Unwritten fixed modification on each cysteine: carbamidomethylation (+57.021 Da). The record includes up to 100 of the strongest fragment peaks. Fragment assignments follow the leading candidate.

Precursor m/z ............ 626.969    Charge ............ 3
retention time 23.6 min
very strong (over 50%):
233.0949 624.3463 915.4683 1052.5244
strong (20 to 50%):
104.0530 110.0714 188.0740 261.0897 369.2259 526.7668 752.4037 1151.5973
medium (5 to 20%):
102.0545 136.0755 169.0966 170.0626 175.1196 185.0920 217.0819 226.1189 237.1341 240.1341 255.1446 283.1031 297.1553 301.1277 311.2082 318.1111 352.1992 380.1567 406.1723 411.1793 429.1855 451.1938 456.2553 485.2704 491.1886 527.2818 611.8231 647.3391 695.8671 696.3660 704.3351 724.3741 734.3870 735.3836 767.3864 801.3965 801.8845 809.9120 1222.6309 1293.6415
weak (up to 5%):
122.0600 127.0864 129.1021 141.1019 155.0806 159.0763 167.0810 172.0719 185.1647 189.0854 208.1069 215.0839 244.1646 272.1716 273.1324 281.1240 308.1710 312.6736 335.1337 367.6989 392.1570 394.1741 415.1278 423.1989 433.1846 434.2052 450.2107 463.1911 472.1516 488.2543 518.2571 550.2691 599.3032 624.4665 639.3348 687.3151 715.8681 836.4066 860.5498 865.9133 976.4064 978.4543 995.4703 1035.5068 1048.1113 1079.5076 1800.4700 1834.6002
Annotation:
y_1	175.1196
y_2	272.1716
y_3	369.2259
y_4	456.2553
y_6	624.3463
y_6(2+)	312.6736
y_7	752.4037
y_8	915.4683
y_9	1052.5244
y_9(2+)	526.7668
y_10	1151.5973
y_11	1222.6309
y_11(2+)	611.8231
y_12(2+)	647.3391
y_13(2+)	695.8671
y_14(2+)	724.3741
y_16(2+)	809.9120
b_2	261.0897
b_3	318.1111
y_2-NH3	255.1446
y_3-NH3	352.1992
y_7-H2O	734.3870
y_7-NH3	735.3836
y_7-H2O(2+)	367.6989
y_9-NH3	1035.5068
y_9-NH3(2+)	518.2571
y_14-NH3(2+)	715.8681
y_16-NH3(2+)	801.3965
y_17-NH3(2+)	865.9133
b_4-NH3	415.1278
b_5-NH3	472.1516
a_2	233.0949
internal-GP-CO	127.0864
internal-PA-CO	141.1019
internal-GP	155.0806
internal-AS	159.0763
internal-SP-H2O	167.0810
internal-PA	169.0966
internal-GN	172.0719
internal-SP	185.0920
internal-QP	226.1189
internal-VH	237.1341
internal-PAA	240.1341
internal-HY-CO	273.1324
internal-QPA	297.1553
internal-HY	301.1277
internal-AVH	308.1710
internal-HYQ	429.1855
imm. E	102.0545
imm. M	104.0530
imm. H	110.0714
imm. Y	136.0755
y_13(2+) isotope	696.3660
Top hit: MEGNGPAAVHYQPASPPR
ID confidence: near certain, 99%
Elemental formula: C81H123N25O25S
Neutral mass: 1877.885 Da
Order taken from the database: M1-E2, P13-A14

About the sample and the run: Method used for fragmentation: HCD. The sample consists of synthetic peptides.